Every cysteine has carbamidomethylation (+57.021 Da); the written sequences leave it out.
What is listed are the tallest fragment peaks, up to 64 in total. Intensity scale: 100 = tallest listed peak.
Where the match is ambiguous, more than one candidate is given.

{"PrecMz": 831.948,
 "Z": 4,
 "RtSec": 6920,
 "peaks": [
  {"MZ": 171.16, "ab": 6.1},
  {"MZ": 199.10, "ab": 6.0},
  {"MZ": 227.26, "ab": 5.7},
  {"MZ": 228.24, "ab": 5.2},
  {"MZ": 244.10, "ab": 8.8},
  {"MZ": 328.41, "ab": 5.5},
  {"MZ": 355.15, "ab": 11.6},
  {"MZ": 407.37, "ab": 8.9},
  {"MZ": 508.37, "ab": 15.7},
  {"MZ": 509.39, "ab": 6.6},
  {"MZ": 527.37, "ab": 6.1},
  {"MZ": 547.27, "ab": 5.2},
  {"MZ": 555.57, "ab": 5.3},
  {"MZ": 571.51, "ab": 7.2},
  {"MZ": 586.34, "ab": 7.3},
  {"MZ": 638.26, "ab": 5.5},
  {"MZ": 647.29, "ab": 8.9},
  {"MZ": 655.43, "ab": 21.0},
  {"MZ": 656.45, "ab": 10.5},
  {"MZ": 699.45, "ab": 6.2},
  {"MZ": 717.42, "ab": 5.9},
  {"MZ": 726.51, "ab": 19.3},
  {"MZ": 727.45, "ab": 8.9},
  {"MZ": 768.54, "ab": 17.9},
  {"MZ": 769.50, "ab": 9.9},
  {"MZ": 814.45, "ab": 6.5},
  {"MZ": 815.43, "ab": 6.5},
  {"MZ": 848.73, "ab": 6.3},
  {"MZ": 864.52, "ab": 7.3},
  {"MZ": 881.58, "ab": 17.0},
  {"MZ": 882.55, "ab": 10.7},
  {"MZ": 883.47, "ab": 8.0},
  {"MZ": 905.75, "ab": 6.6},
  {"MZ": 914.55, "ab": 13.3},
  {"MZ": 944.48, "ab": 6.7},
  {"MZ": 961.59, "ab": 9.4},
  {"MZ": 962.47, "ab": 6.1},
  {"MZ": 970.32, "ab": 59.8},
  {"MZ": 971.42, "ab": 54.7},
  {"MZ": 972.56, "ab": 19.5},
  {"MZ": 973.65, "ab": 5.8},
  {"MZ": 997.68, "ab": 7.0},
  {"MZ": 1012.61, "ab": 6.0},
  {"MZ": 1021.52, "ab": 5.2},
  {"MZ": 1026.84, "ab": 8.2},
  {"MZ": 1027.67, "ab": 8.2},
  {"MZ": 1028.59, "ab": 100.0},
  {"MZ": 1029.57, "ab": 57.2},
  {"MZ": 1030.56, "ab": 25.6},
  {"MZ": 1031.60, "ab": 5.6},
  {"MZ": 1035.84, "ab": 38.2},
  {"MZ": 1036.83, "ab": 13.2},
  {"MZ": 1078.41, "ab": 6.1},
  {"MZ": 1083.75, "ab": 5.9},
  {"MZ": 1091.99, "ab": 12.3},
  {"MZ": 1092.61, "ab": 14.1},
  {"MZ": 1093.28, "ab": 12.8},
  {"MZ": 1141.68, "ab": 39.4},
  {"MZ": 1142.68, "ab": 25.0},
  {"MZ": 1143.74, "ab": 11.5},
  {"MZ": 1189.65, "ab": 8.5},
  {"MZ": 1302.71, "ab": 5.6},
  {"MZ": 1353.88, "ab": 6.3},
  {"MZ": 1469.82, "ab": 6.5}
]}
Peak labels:
407.37 y_3
508.37 y_4
726.51 y_6
914.55 y_8
1028.59 y_10
1141.68 y_11
571.51 y_11²⁺
171.16 b_2
527.37 b_5
768.54 b_7
881.58 b_8
555.57 b_10²⁺
1353.88 b_12
848.73 b_15²⁺
905.75 b_16²⁺
970.32 b_17²⁺
647.29 b_17³⁺
1035.84 b_18²⁺
1091.99 b_19²⁺
1026.84 b_18-H2O²⁺
655.43 y_5 or b_6
727.45 y_6 iso1
769.50 b_7 iso1
882.55 b_8 iso1
1029.57 y_10 iso1
1142.68 y_11 iso1
Ranking:
- VADKIQLINNMLDKVNEMIIGGGMAFTFLK with an M+1 precursor 80%
Measured neutral mass: 3323.763 Da (M+1 peak)

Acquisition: The biological source of the sample is Homo sapiens. Experimental condition: material: skeletal muscle biopsy; clinical group: healthy (no neuromuscular disorder); extract: whole tissue protein lysate, tryptic digest. The protease used was trypsin. Acquired on Orbitrap Fusion Lumos with HCD. Fragment masses are of low resolution, good to about 0.5 m/z.